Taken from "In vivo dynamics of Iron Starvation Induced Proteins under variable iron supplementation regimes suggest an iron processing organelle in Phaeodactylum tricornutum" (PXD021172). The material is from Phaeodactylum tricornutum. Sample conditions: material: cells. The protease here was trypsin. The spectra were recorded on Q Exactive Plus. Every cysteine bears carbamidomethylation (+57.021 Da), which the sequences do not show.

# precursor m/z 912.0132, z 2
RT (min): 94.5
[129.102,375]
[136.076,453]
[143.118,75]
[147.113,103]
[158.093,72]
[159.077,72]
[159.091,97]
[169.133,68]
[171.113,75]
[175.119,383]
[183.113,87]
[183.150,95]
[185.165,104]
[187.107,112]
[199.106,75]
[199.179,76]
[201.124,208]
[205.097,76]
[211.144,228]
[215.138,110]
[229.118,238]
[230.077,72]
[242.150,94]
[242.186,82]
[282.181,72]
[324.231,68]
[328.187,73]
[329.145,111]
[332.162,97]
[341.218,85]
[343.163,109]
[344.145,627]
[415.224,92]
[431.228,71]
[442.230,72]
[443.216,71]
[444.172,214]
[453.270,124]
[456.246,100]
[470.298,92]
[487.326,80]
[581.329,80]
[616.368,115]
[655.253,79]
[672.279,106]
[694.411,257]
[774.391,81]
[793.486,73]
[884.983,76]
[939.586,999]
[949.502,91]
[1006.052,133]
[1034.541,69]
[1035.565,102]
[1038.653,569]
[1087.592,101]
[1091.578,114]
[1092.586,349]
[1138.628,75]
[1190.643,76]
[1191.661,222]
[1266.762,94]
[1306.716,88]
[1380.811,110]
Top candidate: IDDVNDIVPLLEQLVK
P(correct): 0.99
Modifications: none | Formula: C82H139N19O27 | Monoisotopic mass: 1822.0088 Da | Error: +1.7 ppm | Intensity explained: 53% | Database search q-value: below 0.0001 | Protein match: 60 kDa chaperonin (PTTT1_LOCUS29181, A0A8J9X3L6) | Residues: 90-105 | Precursor neutral mass: 1822.012 Da | Order not fixed by the main ion series: I1-D2, P9-L11, Q13-V15
Interpreted peaks:
129.102 y1-H2O
147.113 y1
201.124 a2
229.118 b2
324.231 PLL internal
328.187 DIV internal
329.145 DVN internal
341.218 QLV internal
343.163 NDI internal
344.145 b3
442.230 VNDI internal
443.216 b4
444.172 DDVN internal
453.270 PLLE internal
470.298 y8++
487.326 y4
581.329 PLLEQ internal
616.368 y5
655.253 b6-NH3
672.279 b6
694.411 PLLEQL internal
939.586 y8
1038.653 y9
1190.643 b11-NH3
1266.762 y11
1380.811 y12